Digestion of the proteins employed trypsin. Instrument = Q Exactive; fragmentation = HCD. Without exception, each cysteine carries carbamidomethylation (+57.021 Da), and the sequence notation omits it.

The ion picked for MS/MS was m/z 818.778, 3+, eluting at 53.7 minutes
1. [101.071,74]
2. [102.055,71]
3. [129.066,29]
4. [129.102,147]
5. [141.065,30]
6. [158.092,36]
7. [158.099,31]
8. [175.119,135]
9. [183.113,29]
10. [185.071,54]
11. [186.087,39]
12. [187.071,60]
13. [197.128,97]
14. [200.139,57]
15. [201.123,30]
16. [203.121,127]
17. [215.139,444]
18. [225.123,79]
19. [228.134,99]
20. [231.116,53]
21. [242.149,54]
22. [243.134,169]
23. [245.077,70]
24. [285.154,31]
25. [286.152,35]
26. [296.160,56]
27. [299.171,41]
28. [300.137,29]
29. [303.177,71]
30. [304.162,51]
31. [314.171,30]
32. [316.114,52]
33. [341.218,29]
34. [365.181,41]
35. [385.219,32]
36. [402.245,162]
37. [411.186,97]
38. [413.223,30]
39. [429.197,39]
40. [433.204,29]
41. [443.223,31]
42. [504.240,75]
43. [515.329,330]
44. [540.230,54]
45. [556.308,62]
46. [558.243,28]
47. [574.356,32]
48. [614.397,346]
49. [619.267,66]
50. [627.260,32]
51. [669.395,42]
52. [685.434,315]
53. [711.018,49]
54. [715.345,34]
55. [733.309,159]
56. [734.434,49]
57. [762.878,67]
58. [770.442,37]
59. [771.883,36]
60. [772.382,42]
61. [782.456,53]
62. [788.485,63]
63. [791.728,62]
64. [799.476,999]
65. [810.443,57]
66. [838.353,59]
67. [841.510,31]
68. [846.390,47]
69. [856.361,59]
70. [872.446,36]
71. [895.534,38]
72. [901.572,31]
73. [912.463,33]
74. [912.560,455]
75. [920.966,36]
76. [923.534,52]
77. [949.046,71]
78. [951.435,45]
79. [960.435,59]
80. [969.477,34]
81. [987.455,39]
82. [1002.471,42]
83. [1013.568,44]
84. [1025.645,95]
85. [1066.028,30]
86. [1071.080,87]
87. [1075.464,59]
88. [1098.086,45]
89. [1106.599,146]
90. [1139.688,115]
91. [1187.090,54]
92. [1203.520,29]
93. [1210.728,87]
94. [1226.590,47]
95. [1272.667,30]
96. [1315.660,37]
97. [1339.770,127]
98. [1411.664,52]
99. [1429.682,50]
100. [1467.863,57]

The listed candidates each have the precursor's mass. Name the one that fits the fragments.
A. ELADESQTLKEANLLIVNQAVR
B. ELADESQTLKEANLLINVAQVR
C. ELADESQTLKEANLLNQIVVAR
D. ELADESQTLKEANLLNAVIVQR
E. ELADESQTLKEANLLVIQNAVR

(D)
Series b and y, matched ions: 23 for A, 24 for B, 24 for C, 27 for D and 23 for E.

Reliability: 99%
Peak identities: y1+ (175.119), y2+ (303.177), y3+ (402.245), y4+ (515.329), y5+ (614.397), y6+ (685.434), y7+ (799.476), y8+ (912.560), y9+ (1025.645), y10+ (1139.688), y11+ (1210.728), y12+ (1339.770), y13+ (1467.863), y13++ (734.434), y17++ (949.046), y18++ (1013.568), y19++ (1071.080), y20++ (1106.599), b2+ (243.134), b3+ (314.171), b4+ (429.197), b5+ (558.243), b9+ (987.455), b13+ (1429.682), b13++ (715.345), b14++ (771.883), b17++ (920.966), y1-NH3+ (158.092), y2-NH3+ (286.152), y3-NH3+ (385.219), y7-NH3+ (782.456), y8-NH3+ (895.534), y20-NH3++ (1098.086), b2-H2O+ (225.123), b3-H2O+ (296.160), b4-H2O+ (411.186), b5-H2O+ (540.230), b6-H2O+ (627.260), b8-H2O+ (856.361), b11-H2O+ (1226.590), b13-H2O+ (1411.664), b14-H2O++ (762.878), a1+ (102.055), a2+ (215.139), internal AN (186.087), internal AD (187.071), internal NL-CO (200.139), internal NL (228.134), internal DE (245.077), internal NAV (285.154), internal ANL (299.171), internal ADE (316.114), internal NLL (341.218), internal KEAN (443.223), imm Q (101.071), b14++ isotope (772.382)
Likely also present: MVSLLQEKNDLQLQVQAEQDNLNDAEER (4+, m/z 818.40): b2+ (231.116), y2+ (304.162), y3+ (433.204), y4+ (504.240), y5+ (619.267), y6+ (733.309), y7+ (846.390), y8+ (960.435), y9+ (1075.464), y10+ (1203.520)